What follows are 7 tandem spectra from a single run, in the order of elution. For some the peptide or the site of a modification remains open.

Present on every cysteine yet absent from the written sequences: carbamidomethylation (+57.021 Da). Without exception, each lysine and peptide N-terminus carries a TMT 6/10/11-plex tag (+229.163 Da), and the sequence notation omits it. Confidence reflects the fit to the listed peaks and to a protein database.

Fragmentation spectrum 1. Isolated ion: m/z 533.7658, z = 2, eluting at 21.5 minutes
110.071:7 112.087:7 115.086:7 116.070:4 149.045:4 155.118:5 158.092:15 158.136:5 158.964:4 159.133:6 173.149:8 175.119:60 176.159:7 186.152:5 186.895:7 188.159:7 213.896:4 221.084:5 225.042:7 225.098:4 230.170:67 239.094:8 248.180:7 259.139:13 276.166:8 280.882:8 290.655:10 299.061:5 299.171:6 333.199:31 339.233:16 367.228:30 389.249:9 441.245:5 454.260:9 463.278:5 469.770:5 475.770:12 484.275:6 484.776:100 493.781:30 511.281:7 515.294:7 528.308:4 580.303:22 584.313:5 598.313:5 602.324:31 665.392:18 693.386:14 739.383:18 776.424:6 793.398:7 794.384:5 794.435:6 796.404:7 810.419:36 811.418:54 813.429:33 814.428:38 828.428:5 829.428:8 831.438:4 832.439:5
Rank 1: HSGS[Phospho]LTR
Certainty: 0.65
Other contenders: something unlisted (prob. 0.35)
Peak assignments:
m/z 110.071: imm(H)
m/z 112.087: imm(R-NH3)
m/z 158.092: y1-NH3
m/z 175.119: y1
m/z 230.170: tag ion
m/z 259.139: y2-NH3
m/z 276.166: y2
m/z 290.655: b4-H3PO4^2
m/z 339.233: a1
m/z 367.228: b1
m/z 389.249: y3
m/z 454.260: b2
m/z 484.776: precursor-H3PO4^2
m/z 511.281: b3
m/z 515.294: y5-H3PO4
m/z 580.303: b4-H3PO4
m/z 602.324: y6-H3PO4
m/z 693.386: b5-H3PO4
m/z 794.435: b6-H3PO4

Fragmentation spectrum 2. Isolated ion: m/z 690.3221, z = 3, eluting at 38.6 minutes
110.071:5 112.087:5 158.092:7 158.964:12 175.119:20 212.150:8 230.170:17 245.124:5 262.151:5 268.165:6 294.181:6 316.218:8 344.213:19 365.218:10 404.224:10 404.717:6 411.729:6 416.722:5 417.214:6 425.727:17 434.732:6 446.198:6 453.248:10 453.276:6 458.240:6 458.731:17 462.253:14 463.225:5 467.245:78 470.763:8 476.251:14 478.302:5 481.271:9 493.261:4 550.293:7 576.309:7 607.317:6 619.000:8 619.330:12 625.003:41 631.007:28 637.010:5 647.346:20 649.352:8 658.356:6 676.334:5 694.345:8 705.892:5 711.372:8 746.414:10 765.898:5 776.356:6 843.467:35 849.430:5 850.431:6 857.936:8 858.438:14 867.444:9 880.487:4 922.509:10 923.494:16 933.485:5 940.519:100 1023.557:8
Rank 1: NHS[Phospho]GSRT[Phospho]PPVALNSSR
Certainty: 0.55
Other contenders: NHSGS[Phospho]RT[Phospho]PPVALNSSR (prob. 0.40)
The fragments leave the site open.
Peak assignments for the first candidate:
m/z 110.071: imm(H)
m/z 112.087: imm(R-NH3)
m/z 158.092: y1-NH3
m/z 175.119: y1
m/z 230.170: tag ion
m/z 245.124: y2-NH3
m/z 262.151: y2
m/z 268.165: int(PVA)
m/z 294.181: int(PPV)
m/z 316.218: a1
m/z 344.213: b1
m/z 365.218: int(PPVA)
m/z 425.727: b6-H3PO4^2
m/z 446.198: y4-NH3
m/z 453.276: a2
m/z 462.253: y9-NH3^2
m/z 463.225: y4
m/z 470.763: y9^2
m/z 478.302: int(PPVAL)
m/z 481.271: b2
m/z 550.293: b3-H3PO4
m/z 576.309: y5
m/z 607.317: b4-H3PO4
m/z 647.346: y6
m/z 694.345: b5-H3PO4
m/z 746.414: y7
m/z 843.467: y8
m/z 922.509: y9-H2O
m/z 923.494: y9-NH3
m/z 940.519: y9
m/z 1023.557: y10-H3PO4

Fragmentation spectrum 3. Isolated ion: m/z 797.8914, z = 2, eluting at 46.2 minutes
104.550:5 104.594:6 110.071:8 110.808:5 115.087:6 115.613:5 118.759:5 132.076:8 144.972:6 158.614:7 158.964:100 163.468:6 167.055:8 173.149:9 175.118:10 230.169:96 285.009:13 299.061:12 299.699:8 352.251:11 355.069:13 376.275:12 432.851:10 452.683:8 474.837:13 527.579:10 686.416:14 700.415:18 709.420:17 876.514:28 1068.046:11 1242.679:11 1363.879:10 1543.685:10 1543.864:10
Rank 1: none found

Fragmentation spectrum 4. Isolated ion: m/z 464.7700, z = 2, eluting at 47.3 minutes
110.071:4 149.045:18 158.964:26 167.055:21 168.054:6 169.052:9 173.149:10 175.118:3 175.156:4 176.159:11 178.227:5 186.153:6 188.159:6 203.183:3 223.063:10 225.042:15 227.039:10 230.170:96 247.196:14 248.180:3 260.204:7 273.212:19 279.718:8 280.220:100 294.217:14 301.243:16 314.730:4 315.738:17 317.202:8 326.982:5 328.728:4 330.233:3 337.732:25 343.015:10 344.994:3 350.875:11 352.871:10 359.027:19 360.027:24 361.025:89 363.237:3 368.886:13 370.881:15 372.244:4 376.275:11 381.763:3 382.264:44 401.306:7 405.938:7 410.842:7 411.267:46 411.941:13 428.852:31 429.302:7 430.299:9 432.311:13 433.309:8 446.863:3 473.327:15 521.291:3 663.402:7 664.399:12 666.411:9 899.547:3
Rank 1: no peptide assigned

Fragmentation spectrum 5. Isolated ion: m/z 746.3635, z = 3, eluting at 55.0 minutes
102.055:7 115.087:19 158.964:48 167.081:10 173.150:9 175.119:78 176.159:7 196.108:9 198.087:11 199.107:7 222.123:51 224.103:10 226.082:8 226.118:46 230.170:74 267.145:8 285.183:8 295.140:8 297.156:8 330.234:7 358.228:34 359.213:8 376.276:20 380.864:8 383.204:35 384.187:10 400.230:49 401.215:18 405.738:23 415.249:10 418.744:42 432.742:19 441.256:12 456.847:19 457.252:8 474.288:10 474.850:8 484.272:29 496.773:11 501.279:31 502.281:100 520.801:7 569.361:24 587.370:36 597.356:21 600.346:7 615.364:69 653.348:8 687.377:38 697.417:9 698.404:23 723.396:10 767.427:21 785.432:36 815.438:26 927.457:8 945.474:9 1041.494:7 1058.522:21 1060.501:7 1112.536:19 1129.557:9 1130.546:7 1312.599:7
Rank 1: QGSITS[Phospho]PQANEQSVTPQR
Certainty: 0.65
Other contenders: QGSIT[Phospho]SPQANEQSVTPQR (prob. 0.30)
The fragments leave the site open.
Peak assignments for the first candidate:
m/z 102.055: imm(E)
m/z 175.119: y1
m/z 199.107: int(TP)
m/z 226.118: int(PQ)
m/z 230.170: tag ion
m/z 297.156: int(PQA)
m/z 330.234: a1
m/z 358.228: b1
m/z 383.204: y3-NH3
m/z 400.230: y3
m/z 415.249: b2
m/z 474.288: a3
m/z 484.272: b3-H2O
m/z 501.279: y4
m/z 502.281: b3
m/z 587.370: a4
m/z 597.356: b4-H2O
m/z 600.346: y5
m/z 615.364: b4
m/z 687.377: y6
m/z 698.404: b5-H2O
m/z 785.432: b6-H3PO4
m/z 815.438: y7
m/z 927.457: y8-NH3
m/z 1041.494: y9-NH3
m/z 1058.522: y9
m/z 1112.536: y10-NH3
m/z 1129.557: y10

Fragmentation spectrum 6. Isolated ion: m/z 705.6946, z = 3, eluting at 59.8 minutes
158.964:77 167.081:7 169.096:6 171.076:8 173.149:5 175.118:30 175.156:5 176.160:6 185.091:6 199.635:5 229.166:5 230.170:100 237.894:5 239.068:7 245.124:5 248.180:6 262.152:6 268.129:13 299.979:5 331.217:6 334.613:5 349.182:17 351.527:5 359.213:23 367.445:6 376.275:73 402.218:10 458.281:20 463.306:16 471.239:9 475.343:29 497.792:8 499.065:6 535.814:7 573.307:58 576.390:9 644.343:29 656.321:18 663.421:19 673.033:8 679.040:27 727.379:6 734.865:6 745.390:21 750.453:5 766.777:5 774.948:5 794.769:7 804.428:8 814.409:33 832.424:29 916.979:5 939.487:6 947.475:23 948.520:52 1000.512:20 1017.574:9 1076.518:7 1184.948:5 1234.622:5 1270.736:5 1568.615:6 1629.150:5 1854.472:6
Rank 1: EVDATSPAPS[Phospho]TSSTVK
Certainty: 0.55
Other contenders: EVDATSPAPST[Phospho]SSTVK (prob. 0.40)
The fragments leave the site open.
Peak assignments for the first candidate:
m/z 230.170: tag ion
m/z 331.217: a1
m/z 359.213: b1
m/z 376.275: y1
m/z 458.281: b2
m/z 475.343: y2
m/z 573.307: b3
m/z 576.390: y3
m/z 644.343: b4
m/z 663.421: y4
m/z 673.033: precursor-H3PO4^3
m/z 727.379: b5-H2O
m/z 745.390: b5
m/z 750.453: y5
m/z 804.428: a6
m/z 814.409: b6-H2O
m/z 832.424: b6
m/z 1000.512: b8
m/z 1017.574: y8-H3PO4

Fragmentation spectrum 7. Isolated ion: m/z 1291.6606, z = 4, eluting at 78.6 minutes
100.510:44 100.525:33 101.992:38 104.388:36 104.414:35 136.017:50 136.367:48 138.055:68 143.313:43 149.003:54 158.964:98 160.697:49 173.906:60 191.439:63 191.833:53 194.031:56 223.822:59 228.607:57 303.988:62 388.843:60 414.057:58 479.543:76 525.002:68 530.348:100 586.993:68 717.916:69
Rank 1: no confident match

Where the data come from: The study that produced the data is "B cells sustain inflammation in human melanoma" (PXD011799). Derived from Homo sapiens. The study asks how melanoma-secreted factors change tumor-associated and peripheral blood B cells. EBV-immortalized B cells from melanoma patients were cultured in autologous melanoma-conditioned medium or control (mock) medium and profiled by TMT-labelled proteomics and phosphoproteomics alongside RNA-seq. Sample details: material: EBV-immortalized B cells (peripheral blood and tumor-associated); extract: TiO2 phosphopeptide enrichment; fraction: 9. Proteolysis was carried out with trypsin. Acquisition: HCD on Orbitrap Fusion Lumos.